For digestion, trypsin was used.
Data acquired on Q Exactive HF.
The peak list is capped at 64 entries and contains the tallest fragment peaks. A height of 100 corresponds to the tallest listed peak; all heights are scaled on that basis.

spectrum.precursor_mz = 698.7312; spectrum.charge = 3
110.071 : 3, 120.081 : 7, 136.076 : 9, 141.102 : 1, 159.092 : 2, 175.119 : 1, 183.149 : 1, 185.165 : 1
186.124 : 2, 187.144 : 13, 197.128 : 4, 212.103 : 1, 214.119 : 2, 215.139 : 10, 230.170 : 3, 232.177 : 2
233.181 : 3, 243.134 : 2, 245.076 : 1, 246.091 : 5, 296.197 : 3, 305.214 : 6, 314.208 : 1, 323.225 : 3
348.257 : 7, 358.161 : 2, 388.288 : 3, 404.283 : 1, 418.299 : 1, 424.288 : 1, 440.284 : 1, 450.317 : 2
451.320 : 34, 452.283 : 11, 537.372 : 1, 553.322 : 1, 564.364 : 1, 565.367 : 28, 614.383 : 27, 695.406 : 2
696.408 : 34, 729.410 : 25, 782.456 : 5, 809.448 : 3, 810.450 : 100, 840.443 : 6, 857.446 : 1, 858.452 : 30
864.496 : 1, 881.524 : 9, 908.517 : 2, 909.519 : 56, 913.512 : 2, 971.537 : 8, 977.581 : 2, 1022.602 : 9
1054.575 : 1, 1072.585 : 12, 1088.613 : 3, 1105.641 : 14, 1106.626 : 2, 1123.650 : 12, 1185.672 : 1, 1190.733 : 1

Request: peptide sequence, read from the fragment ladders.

Precursor at m/z 698.7312 and 3+, hence neutral mass 2093.172 Da.

The y ladder begins at 19.018 (water plus a proton) and is read from the C-terminus:
y1 451.320: +432.302 = K(+304.21)
y2 614.383: +163.063 = Y
y3 729.410: +115.027 = D
y4 858.452: +129.042 = E
y5 971.537: +113.085 = L/I
y6 1072.585: +101.048 = T
y7 1185.672: +113.087 = L/I
Last y ion to whole peptide (MH+): 908.51 = a stretch that the mass alone does not identify

b ladder from the N-terminus, baseline proton = 1.007:
b1 452.283: +451.276 = F with the terminal +304.21
b2 565.367: +113.084 = L/I
b3 696.408: +131.041 = M
b4 810.450: +114.042 = N
b5 909.519: +99.069 = V
b6 1022.602: +113.083 = L/I
b7 1123.650: +101.048 = T

It matches (tmtpro)-FLMNVITIEDYK(tmtpro), which is 2093.173 Da by calculation. The ladders do not distinguish L from I.

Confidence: 99%
What each peak is:
  451.320 y1+
  614.383 y2+
  729.410 y3+
  858.452 y4+
  971.537 y5+
  1072.585 y6+
  1185.672 y7+
  452.283 b1+
  565.367 b2+
  696.408 b3+
  810.450 b4+
  909.519 b5+
  1022.602 b6+
  1123.650 b7+
  840.443 y4-H2O+
  1054.575 y6-H2O+
  1105.641 b7-H2O+
  1106.626 b7-NH3+
  424.288 a1+
  537.372 a2+
  782.456 a4+
  881.524 a5+
  186.124 internal NV-CO
  187.144 internal IT-CO
  197.128 internal IT-H2O
  214.119 internal NV
  215.139 internal IT
  243.134 internal IE
  245.076 internal ED
  246.091 internal MN
  296.197 internal VIT-H2O
  314.208 internal VIT
  358.161 internal IED
  120.081 imm F
  136.076 imm Y
  305.214 cleaved tag